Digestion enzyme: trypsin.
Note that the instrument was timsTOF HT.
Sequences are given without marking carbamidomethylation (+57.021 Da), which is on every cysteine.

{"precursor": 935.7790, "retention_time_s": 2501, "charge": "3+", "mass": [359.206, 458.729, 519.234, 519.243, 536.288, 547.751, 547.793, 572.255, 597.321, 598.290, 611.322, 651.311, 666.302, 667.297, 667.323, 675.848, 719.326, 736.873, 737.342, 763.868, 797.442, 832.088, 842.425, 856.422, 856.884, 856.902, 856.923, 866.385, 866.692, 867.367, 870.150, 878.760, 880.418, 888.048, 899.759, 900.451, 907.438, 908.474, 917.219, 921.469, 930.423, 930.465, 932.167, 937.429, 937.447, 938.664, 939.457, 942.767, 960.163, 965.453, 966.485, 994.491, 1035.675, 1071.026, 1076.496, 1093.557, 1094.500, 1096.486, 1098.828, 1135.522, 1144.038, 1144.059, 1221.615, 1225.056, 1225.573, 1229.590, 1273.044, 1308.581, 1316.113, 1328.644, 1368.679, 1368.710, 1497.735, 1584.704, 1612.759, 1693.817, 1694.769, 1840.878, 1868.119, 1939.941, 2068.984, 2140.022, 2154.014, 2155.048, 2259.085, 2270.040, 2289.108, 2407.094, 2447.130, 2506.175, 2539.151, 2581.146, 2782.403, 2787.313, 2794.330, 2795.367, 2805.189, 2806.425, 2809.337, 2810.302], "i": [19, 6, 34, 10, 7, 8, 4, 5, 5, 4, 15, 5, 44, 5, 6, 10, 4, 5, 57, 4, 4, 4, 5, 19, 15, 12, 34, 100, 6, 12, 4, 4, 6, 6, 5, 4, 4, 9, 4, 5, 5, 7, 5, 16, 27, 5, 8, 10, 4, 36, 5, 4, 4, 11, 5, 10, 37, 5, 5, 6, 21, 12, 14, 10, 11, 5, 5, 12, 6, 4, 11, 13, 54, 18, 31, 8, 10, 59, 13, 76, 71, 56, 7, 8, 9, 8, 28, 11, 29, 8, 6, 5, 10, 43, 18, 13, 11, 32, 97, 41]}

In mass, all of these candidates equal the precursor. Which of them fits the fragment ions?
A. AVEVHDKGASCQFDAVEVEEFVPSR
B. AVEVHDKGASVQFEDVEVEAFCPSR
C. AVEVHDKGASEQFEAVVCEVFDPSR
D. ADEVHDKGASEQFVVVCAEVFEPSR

B, which is AVEVHDKGASVQFEDVEVEAFCPSR.

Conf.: secure, 99%
Fragment matches: y3 359.206 | y4 519.234 | y5 666.302 | y6 737.342 | y7 866.385 | y8 965.453 | y9 1094.500 | y9²⁺ 547.751 | y11 1308.581 | y12²⁺ 719.326 | y13 1584.704 | y14²⁺ 856.884 | y19 2155.048 | y20 2270.040 | y20²⁺ 1135.522 | y21 2407.094 | y22 2506.175 | b5 536.288 | b6 651.311 | b10 994.491 | b11 1093.557 | b12 1221.615 | b12²⁺ 611.322 | b13 1368.679 | b14 1497.735 | b15 1612.759 | b16²⁺ 856.422 | b17 1840.878 | b18 1939.941 | b19 2068.984 | b20 2140.022 | b21²⁺ 1144.038 | b22 2447.130 | b24²⁺ 1316.113 | y9-H2O 1076.496 | b13-H2O²⁺ 675.848 | b16-H2O 1693.817 | b16²⁺ iso1 856.923